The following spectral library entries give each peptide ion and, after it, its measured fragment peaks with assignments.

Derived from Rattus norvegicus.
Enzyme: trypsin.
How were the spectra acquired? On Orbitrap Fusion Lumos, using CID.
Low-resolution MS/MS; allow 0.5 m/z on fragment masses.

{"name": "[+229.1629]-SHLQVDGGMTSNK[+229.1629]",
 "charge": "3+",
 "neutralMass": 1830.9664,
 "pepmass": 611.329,
 "masses": [230.18,330.80,334.33,348.30,376.29,383.81,397.81,454.17,455.38,456.25,483.96,490.26,491.33,498.51,512.42,513.39,560.37,563.82,564.53,567.33,568.51,569.32,576.21,577.52,578.41,579.53,590.32,590.96,591.87,593.54,595.41,596.48,599.20,599.82,600.81,602.41,604.57,605.54,606.46,619.52,628.52,629.36,654.11,654.79,662.86,663.59,672.10,678.37,679.36,695.36,696.27,720.36,728.99,794.48,809.41,837.45,867.61,909.47,923.50,924.49,1023.48,1038.48,1039.52,1137.60],
 "heights": [24,26,27,179,98,27,93,47,296,24,108,184,42,26,618,42,51,125,51,49,47,60,25,606,276,1000,62,41,44,30,41,52,76,343,31,58,43,528,30,220,282,31,110,27,112,31,130,305,132,37,24,51,111,34,53,32,33,37,68,41,36,56,28,25],
 "ion": ["","","","b4++","y1+","","b5++","","b6++","","b7++","y2+","y2+ iso1","","b8++","","","","","b3+","","","","y3+ or b9++","","","","","","","","","","","","","","precursor-H2O+++","","b10-H2O++","b10++","","","","b11-H2O++","","b11++","y4+","y4+ iso1","b4+","","","b12++","b5+","y5+","","","b6+","y7+","y7+ iso1","b8+","y8+","y8+ iso1","y9+"]}
How sure: 0.99

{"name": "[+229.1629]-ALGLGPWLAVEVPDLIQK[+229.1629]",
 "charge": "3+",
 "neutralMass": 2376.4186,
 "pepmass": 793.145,
 "masses": [376.25,403.77,462.90,471.88,501.20,504.31,505.31,519.36,521.33,523.23,547.37,554.87,584.44,590.69,604.37,617.43,628.34,638.40,653.86,654.70,668.88,669.54,671.11,687.19,694.54,709.52,718.46,719.62,723.57,727.22,757.53,758.51,759.97,775.41,778.15,783.97,784.94,806.54,807.46,810.60,812.08,836.03,867.22,881.10,901.71,920.54,924.54,937.62,941.69,942.56,943.62,955.30,964.07,1006.37,1037.65,1041.64,1042.63,1063.48,1087.60,1108.63,1170.82,1181.91,1182.68,1435.91],
 "heights": [101,134,48,216,65,176,44,146,72,100,113,326,44,72,428,111,97,63,117,49,703,117,51,59,54,80,776,96,64,76,56,50,106,118,49,79,67,195,116,57,47,62,50,133,89,48,87,325,103,1000,127,45,89,49,68,214,48,88,72,80,77,85,103,145],
 "ion": ["y1+","","","y6++","","y2+","y2+ iso1","b8++","y7++","","","b9++","b4+","","b10++","y3+","","","","","b11++","","y10++","","","b12-H2O++","b12++","","","","","","","","","","","","","","","","","b15++","","","b7+","b16++","","y6+","y6+ iso1","","","","b8+","y7+","y7+ iso1","","","b9+","y8+","","","b12+"]}
How sure: 0.99

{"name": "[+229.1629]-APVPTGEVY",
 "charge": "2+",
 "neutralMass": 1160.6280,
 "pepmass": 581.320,
 "masses": [281.13,376.27,385.14,441.23,476.87,481.85,484.20,490.77,497.30,498.19,563.43,572.32,665.25,666.22,684.26,695.43,881.48,980.54],
 "heights": [37,19,10,157,37,14,24,1000,203,11,22,134,188,11,11,13,166,31],
 "ion": ["y2+","","","","","","","","b3+","b3+ iso1","","precursor-H2O++","y6+","y6+ iso1","","b5+","b7+","b8+"]}
How sure: 0.99